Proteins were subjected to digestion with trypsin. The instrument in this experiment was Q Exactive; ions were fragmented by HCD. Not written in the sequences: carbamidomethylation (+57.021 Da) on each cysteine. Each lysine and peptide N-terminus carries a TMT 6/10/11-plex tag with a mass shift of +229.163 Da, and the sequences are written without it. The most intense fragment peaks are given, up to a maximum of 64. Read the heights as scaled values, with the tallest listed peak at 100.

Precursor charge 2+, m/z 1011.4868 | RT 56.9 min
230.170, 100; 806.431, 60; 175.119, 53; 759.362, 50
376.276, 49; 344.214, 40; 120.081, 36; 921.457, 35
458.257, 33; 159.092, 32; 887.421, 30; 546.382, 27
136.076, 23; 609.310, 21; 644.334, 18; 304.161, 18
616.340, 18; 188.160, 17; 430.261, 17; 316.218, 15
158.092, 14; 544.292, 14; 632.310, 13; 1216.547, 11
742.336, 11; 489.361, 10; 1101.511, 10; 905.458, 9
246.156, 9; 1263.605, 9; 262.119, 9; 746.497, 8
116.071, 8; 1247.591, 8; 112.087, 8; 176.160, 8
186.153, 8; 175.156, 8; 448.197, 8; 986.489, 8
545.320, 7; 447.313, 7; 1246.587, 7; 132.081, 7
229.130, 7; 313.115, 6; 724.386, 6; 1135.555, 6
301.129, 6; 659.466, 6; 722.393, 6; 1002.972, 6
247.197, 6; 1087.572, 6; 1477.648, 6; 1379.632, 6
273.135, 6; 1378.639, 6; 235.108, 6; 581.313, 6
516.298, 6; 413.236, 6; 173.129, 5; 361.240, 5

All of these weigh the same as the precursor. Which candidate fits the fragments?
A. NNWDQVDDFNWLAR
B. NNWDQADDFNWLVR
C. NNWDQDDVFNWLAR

Candidate A, NNWDQVDDFNWLAR.

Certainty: very high, 99%
Fragment matches:
175.119 → y1
246.156 → y2
545.320 → y4
806.431 → y6
921.457 → y7
1135.555 → y9
1263.605 → y10
632.310 → y10²⁺
1378.639 → y11
344.214 → b1
458.257 → b2
644.334 → b3
759.362 → b4
887.421 → b5
986.489 → b6
1101.511 → b7
1216.547 → b8
1477.648 → b10
158.092 → y1-NH3
229.130 → y2-NH3
1246.587 → y10-NH3
742.336 → b4-NH3
316.218 → a1
430.261 → a2
616.340 → a3
1002.972 → parent-NH3²⁺
262.119 → internal FN
273.135 → internal NW-CO
301.129 → internal NW
448.197 → internal FNW
112.087 → imm R-NH3
120.081 → imm F
159.092 → imm W
230.170 → cleaved tag
1247.591 → y10-NH3 13C
1379.632 → y11 13C